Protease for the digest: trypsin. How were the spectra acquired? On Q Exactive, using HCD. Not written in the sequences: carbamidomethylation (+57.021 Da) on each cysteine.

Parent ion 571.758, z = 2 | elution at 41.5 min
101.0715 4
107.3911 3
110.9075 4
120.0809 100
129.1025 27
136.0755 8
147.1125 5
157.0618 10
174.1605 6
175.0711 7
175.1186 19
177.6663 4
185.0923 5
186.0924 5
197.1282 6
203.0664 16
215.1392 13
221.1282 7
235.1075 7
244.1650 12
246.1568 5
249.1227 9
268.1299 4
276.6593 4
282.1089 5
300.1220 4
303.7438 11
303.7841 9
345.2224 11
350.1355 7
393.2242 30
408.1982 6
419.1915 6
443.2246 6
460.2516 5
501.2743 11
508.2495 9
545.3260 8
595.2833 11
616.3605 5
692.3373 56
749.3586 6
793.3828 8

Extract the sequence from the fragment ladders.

Neutral precursor mass: 1141.501 Da, from m/z 571.758 at charge 2+.

The y series goes from the C-terminus, and its starting value is water plus a proton (19.018):
y1 175.1186: +156.1008 = R
y2 246.1568: +71.0382 = A
y3 393.2242: +147.0674 = F
y4 508.2495: +115.0253 = D
y5 595.2833: +87.0338 = S
y6 692.3373: +97.0540 = P
y7 793.3828: +101.0455 = T
From the final y ion to the whole peptide (MH+): 349.13 = a gap consistent with W + Y

The b series goes from the N-terminus, and its starting value is a proton (1.007):
b2 203.0664: +202.0591 = a gap consistent with A + M, or D + S
b3 350.1355: +147.0691 = F

Putting the steps together: <202.0591>FTPSDFAR. This is not a full sequence.

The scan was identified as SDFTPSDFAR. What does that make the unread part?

SD accounts for the 202.0591 gap (calc. 202.059).
The whole peptide comes to 1141.504 Da, against 1141.501 measured.

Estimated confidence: firm, 99%
Peak identities: [(120.0809, "imm(F)"), (175.0711, "a2"), (175.1186, "y1"), (185.0923, "internal PS"), (203.0664, "b2"), (221.1282, "internal FT-CO"), (246.1568, "y2"), (249.1227, "internal FT"), (350.1355, "b3"), (393.2242, "y3"), (508.2495, "y4"), (595.2833, "y5"), (692.3373, "y6"), (793.3828, "y7")]